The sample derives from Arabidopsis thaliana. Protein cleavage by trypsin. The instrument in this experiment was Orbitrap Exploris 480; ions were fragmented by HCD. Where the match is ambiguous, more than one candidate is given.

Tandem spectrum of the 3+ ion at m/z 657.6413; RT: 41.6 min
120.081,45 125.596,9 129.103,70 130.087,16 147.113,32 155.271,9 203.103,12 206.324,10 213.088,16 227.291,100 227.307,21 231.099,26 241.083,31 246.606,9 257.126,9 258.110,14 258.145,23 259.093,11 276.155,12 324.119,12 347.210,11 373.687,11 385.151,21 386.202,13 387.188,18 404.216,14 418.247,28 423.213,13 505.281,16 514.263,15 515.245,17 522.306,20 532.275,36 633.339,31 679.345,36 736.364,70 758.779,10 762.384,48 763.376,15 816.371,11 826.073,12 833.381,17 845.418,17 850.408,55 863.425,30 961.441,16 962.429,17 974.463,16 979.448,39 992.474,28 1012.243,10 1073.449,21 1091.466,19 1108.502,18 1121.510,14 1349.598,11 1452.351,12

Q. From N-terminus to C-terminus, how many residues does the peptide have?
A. 17 residues in total.

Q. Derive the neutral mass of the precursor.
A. Evaluating 3 × (m/z − 1.00728) gives 1969.902 Da.

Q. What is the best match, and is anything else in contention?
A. KFAASQETEENGFQQEK - 99%

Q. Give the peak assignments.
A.
147.113: y1
276.155: y2
404.216: y3
532.275: y4
679.345: y5
736.364: y6
850.408: y7
979.448: y8
1108.502: y9
347.210: b3
418.247: b4
505.281: b5
633.339: b6
762.384: b7
863.425: b8
992.474: b9
1121.510: b10
129.103: y1-H2O
130.087: y1-NH3
258.145: y2-H2O
386.202: y3-H2O
387.188: y3-NH3
514.263: y4-H2O
515.245: y4-NH3
833.381: y7-NH3
961.441: y8-H2O
962.429: y8-NH3
1091.466: y9-NH3
845.418: b8-H2O
423.213: b8-H2O(2+)
974.463: b9-H2O
203.103: ET-CO internal
213.088: ET-H2O internal
231.099: ET internal
241.083: EE-H2O internal
257.126: QQ internal
258.110: QE internal
259.093: EE internal
120.081: immonium F

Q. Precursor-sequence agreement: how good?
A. A theoretical m/z of 657.6412 puts the error at +0.2 ppm.

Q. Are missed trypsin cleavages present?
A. 1 in total, after K1.

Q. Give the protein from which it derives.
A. Vacuolar protein sorting-associated protein 53 A (VPS53, Q0WQF4), residues 357 to 373; number of other genes with the same peptide: 3.